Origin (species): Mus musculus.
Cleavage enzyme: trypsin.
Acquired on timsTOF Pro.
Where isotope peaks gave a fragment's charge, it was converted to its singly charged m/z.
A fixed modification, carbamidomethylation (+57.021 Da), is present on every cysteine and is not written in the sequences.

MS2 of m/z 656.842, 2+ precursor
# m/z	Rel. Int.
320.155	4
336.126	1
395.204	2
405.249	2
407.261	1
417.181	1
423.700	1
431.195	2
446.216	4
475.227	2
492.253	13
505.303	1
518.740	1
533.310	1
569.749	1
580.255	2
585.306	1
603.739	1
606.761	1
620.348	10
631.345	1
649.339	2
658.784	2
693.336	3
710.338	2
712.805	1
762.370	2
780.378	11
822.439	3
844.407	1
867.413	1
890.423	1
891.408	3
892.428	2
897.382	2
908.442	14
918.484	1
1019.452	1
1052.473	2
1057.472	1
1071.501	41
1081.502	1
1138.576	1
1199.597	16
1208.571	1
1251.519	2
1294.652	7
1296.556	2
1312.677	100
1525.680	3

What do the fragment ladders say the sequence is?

The neutral mass of the precursor (m/z 656.842, 2+) is 1311.669 Da.

Start at 19.018 (water plus a proton) and follow the y series from the C-terminus:
y(n) 395.204: +376.186 = a stretch of undetermined residues
y(n) 492.253: +97.049 = P
y(n) 620.348: +128.095 = K
y(n) 780.378: +160.030 = C(+57.02)
y(n) 908.442: +128.064 = Q
y(n) 1071.501: +163.059 = Y
y(n) 1199.597: +128.096 = K
Whole peptide (MH+) minus the last y ion: 113.08 = L/I

b ladder, read from the N-terminal end, beginning with a proton (1.007):
b(n) 405.249: +404.242 = a stretch of undetermined residues
b(n) 533.310: +128.061 = Q
b(n) 693.336: +160.026 = C(+57.02)
b(n) 918.484: +225.148 = a mass that would fit K + P
b(n) 1138.576: +220.092 = a mass that would fit G + Y
Taking water and the last b ion from MH+ leaves 156.09 = R

The steps fix LKYQCKP<gap 220.092>R, where a mass stands for residues that they leave open. L is written for L/I.

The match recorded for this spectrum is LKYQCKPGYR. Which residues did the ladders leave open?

Gap 220.092 -> GY (220.085)
The whole peptide comes to 1311.676 Da, against 1311.669 measured.

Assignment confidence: 0.99
Fragment matches:
1312.677	p
1071.501	y8
1199.597	y9
908.442	y7
492.253	y4
780.378	y6
620.348	y5
446.216	y7-NH3(2+)
693.336	b5
891.408	y7-NH3
580.255	internal KYQC
475.227	y4-NH3
395.204	y3
405.249	b3
533.310	b4
1138.576	b9
918.484	b7